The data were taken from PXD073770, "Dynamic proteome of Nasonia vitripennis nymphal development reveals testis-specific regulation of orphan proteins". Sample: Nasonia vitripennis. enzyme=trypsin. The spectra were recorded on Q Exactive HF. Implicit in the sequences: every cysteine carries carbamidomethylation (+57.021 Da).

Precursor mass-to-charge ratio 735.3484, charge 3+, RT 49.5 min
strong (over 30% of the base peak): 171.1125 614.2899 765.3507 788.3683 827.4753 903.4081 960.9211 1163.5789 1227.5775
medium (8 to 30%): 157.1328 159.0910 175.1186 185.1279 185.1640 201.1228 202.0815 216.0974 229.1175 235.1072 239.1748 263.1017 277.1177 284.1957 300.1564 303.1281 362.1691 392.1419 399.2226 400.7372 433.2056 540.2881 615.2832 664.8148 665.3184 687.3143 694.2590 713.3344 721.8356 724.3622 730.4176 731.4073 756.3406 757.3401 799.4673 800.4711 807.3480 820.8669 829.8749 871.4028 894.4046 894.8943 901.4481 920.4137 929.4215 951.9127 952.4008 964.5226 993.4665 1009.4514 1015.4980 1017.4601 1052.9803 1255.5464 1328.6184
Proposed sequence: VAIDFESNTPDNITM[Oxidation]HQQK 99%
Molecular formula: C93H146N26O34S; Error: +0.8 ppm; Share of listed intensity explained: 74%; Backbone bonds with an ion: 14 of 18; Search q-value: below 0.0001; Protein: Caspase-1 (100115867, A0A7M7GET5); Location: 243-261
Peaks accounted for: y4 (540.2881), y5 +M[Oxidation] (687.3143), y6 +T (788.3683), y7 +I (901.4481), y8 +N (1015.4980), y10 +PD (1227.5775), y10^2+ (614.2899), y11 +T (1328.6184), y11^2+ (664.8148), y12^2+ +N (721.8356), y13^2+ +S (765.3507), y14^2+ +E (829.8749), y15^2+ +F (903.4081), y16^2+ +D (960.9211), y17^2+ +I (1017.4601), y18^2+ +A (1052.9803), b2 +VA (171.1125), b3 +I (284.1957), b4 +D (399.2226), y10-CH4SO (1163.5789), y13-H2O^2+ (756.3406), y14-H2O^2+ (820.8669), y15-CH4SO^2+ (871.4028), y15-H2O^2+ (894.4046), y15-NH3^2+ (894.8943), y16-H2O^2+ (951.9127), y16-NH3^2+ (952.4008), internal AI-CO (157.1328), internal AI (185.1279), internal ID-CO (201.1228), internal SN (202.0815), internal NT (216.0974), internal ID (229.1175), internal DF-CO (235.1072), internal DF (263.1017), internal FE (277.1177), internal AID (300.1564), internal SNT (303.1281), internal DFE (392.1419), y11^2+ iso1 (665.3184)